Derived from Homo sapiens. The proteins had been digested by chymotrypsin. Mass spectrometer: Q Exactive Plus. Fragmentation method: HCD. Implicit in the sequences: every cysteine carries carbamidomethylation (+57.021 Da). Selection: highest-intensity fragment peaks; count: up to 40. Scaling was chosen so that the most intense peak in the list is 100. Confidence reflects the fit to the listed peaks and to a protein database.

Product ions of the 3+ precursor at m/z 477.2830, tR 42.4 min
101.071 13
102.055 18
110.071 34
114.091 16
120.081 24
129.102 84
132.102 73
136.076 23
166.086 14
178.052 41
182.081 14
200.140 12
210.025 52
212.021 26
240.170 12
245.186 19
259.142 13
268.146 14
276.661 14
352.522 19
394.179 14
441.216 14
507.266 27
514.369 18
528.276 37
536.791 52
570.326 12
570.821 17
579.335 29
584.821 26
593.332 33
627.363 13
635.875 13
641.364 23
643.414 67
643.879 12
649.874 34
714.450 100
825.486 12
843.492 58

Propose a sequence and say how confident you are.
KKTTQEAERILL
Confidence: high
Lower-ranked matches: none

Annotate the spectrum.
mz,ion
101.071,Q immonium
102.055,E immonium
114.091,y1-H2O
129.102,b2++
132.102,y1
240.170,b2-NH3
245.186,y2
514.369,y4
528.276,b9-NH3++
536.791,b9++
570.326,b5-NH3
584.821,b10-NH3++
593.332,b10++
641.364,b11-NH3++
643.414,y5
649.874,b11++
714.450,y6
825.486,y7-H2O
843.492,y7